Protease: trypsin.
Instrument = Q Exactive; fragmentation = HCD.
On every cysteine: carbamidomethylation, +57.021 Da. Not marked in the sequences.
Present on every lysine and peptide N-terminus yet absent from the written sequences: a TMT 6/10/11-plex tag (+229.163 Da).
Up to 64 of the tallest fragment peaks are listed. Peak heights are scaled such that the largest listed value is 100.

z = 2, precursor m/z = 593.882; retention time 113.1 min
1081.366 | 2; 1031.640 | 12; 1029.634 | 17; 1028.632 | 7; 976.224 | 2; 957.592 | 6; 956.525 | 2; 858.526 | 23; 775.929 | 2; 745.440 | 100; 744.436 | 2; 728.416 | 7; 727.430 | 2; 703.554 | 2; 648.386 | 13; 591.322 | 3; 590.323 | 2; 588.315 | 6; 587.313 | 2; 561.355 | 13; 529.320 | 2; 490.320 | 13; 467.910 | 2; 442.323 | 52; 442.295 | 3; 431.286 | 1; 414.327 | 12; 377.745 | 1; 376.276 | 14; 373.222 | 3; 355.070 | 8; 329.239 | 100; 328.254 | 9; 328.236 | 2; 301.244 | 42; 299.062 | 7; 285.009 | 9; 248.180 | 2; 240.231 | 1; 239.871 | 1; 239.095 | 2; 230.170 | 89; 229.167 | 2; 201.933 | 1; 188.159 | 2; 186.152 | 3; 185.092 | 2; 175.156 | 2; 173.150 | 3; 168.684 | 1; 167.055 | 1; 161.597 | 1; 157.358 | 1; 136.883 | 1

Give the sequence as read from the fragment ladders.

Since the precursor at m/z 593.882 has charge 2+, its neutral mass is 1185.749 Da.

The y series is read from the C-terminus and starts from water plus a proton (19.018):
y1 376.276: +357.258 = K(+229.16)
y2 490.320: +114.044 = N
y3 561.355: +71.035 = A
y4 648.386: +87.031 = S
y5 745.440: +97.054 = P
y6 858.526: +113.086 = L/I
From the end of the y ladder to the whole peptide (MH+): 328.23 = V with the terminal +229.16

Take a proton (1.007) as the start and read the b series from the N-terminus:
b1 329.239: +328.232 = V with the terminal +229.16
b2 442.323: +113.084 = L/I

Match: VIPSANK, calculated mass 1185.749 Da. Note that the steps do not separate L from I.

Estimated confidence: confident, 99%
Labelled peaks: 185.09 = int. PS, 230.17 = cleaved tag, 301.24 = a1, 329.24 = b1, 373.22 = y5++, 376.28 = y1, 414.33 = a2, 442.32 = b2, 490.32 = y2, 561.36 = y3, 648.39 = y4, 727.43 = y5-H2O, 728.42 = y5-NH3, 745.44 = y5, 858.53 = y6